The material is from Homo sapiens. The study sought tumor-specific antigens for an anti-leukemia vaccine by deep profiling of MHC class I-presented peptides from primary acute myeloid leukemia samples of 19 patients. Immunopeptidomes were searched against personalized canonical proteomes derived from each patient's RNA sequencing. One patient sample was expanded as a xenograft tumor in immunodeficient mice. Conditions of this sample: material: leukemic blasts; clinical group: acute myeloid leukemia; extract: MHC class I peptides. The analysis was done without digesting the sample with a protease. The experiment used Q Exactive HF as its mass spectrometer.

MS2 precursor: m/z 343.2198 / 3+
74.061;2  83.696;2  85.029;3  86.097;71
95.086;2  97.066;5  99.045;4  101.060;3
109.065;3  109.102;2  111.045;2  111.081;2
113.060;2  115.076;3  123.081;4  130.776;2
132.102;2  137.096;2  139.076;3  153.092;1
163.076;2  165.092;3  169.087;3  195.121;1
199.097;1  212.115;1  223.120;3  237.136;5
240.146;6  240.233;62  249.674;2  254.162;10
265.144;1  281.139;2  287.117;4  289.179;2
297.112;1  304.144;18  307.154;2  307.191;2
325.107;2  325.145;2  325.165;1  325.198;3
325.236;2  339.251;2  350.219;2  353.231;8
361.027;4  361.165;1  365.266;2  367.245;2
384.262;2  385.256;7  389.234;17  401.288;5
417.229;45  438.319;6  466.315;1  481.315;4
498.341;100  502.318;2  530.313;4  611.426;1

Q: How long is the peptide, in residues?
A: 8 residues.

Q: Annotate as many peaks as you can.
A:
132.102 y1 +L
401.288 y3 +RL
498.341 y4 +P
249.674 y4²⁺
611.426 y5 +L
304.144 b2 +M(+15.99)R
417.229 b3 +L
530.313 b4 +L
384.262 y3-NH3
481.315 y4-NH3
240.146 b2-CH4SO
287.117 b2-NH3
353.231 b3-CH4SO
466.315 b4-CH4SO
389.234 a3
502.318 a4
254.162 internal PR
367.245 internal LPR
86.097 L/I immonium

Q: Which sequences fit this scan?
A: M(+15.99)RLLPRLL 99%

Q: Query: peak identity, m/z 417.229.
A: It is b3 at m/z 417.229: the first 3 residues (MRL), charge 1+.